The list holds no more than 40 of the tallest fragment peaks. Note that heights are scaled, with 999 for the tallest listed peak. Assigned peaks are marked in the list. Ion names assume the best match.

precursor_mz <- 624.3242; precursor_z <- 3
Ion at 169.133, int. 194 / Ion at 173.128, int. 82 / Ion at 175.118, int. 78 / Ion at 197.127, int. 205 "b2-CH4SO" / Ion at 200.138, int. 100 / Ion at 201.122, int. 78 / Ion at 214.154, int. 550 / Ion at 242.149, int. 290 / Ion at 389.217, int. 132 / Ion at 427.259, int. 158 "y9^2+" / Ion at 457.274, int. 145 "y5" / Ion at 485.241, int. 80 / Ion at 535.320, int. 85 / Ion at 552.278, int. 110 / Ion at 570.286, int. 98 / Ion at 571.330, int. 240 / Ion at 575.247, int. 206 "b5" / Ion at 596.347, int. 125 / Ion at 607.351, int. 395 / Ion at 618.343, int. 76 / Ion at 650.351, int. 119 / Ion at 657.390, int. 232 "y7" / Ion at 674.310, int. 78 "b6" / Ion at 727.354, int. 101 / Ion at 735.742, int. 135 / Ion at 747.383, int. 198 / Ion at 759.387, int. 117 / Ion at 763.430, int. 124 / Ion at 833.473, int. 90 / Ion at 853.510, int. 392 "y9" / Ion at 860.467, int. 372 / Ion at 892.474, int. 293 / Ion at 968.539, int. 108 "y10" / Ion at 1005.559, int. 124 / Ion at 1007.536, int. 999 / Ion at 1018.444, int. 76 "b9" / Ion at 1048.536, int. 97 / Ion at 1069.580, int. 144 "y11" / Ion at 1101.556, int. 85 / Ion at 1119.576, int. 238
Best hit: M[Oxidation]LDAQVQTDPVSIGPVGK
Conf.: fairly high
Chemical formula: C80H135N21O28S
Backbone bonds with an ion: 7 of 17
Protein: Breast carcinoma-amplified sequence 1 (BCAS1, O75363)
Order not shown by the fragments: M1-Q5, P10-V11, S12-I13, G14-K18

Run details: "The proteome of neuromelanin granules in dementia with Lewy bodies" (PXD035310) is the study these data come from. The biological source of the sample is Homo sapiens. Exploratory study of the proteome of neuromelanin granules and the surrounding substantia nigra tissue, isolated by laser microdissection from post-mortem brains of dementia with Lewy bodies cases and healthy controls. Global label-free data-dependent proteomics was validated by targeted parallel reaction monitoring. The peptides come from proteins digested with trypsin. Instrument = Orbitrap Fusion Lumos; fragmentation = HCD.